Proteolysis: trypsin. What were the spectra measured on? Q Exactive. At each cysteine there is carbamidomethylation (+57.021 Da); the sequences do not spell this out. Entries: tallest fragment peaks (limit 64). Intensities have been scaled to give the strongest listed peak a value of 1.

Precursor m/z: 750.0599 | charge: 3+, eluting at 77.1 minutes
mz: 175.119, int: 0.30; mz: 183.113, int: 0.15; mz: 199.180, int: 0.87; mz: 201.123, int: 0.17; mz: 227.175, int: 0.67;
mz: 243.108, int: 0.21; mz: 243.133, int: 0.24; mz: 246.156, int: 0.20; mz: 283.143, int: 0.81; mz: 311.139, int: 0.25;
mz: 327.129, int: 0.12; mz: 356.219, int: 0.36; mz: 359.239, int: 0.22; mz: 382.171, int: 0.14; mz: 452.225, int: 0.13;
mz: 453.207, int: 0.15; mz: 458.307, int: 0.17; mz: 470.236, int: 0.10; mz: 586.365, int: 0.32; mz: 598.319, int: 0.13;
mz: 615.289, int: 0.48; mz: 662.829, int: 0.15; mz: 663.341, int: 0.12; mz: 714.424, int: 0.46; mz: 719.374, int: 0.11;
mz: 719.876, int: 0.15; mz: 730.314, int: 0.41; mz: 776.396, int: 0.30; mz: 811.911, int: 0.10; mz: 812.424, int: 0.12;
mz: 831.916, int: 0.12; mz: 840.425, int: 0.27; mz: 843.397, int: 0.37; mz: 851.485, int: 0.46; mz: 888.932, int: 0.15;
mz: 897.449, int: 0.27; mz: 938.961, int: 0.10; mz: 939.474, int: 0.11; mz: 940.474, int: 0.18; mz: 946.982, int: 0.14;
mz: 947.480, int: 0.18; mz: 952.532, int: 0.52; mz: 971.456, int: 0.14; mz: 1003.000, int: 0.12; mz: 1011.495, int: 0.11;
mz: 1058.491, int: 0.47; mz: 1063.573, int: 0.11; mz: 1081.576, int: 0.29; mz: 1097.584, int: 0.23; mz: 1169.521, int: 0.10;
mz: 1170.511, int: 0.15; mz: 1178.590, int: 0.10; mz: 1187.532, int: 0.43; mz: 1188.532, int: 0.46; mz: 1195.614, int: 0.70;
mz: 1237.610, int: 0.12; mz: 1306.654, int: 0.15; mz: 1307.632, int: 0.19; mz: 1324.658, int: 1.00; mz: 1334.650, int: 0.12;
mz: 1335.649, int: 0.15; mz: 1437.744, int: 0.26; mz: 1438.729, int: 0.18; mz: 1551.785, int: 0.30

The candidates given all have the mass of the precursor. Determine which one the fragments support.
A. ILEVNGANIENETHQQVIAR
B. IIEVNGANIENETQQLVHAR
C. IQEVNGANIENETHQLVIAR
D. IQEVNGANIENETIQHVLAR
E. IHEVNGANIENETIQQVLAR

Answer: A

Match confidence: near certain, 99%
What each peak is: y(1) 175.119, y(2) 246.156, y(3) 359.239, y(4) 458.307, y(5) 586.365, y(6) 714.424, y(7) 851.485, y(8) 952.532, y(9) 1081.576, y(10) 1195.614, y(11) 1324.658, y(11)(2+) 662.829, y(12) 1437.744, y(12)(2+) 719.374, y(13) 1551.785, y(13)(2+) 776.396, y(14)(2+) 811.911, y(15)(2+) 840.425, y(16)(2+) 897.449, y(17)(2+) 946.982, y(18)(2+) 1011.495, b(2) 227.175, b(3) 356.219, b(15)(2+) 831.916, y(9)-H2O 1063.573, y(10)-NH3 1178.590, y(11)-H2O 1306.654, y(11)-NH3 1307.632, y(16)-NH3(2+) 888.932, y(18)-NH3(2+) 1003.000, a(2) 199.180, internal NGA 243.108, internal LE 243.133, y(12)(2+) 13C 719.876, y(17)(2+) 13C 947.480
Likely co-fragmented peptide: FYESQIDYYNR (2+), giving b(2) 311.139, y(3) 452.225, y(4) 615.289, y(5) 730.314, y(6) 843.397, y(7) 971.456, y(8) 1058.491, y(9) 1187.532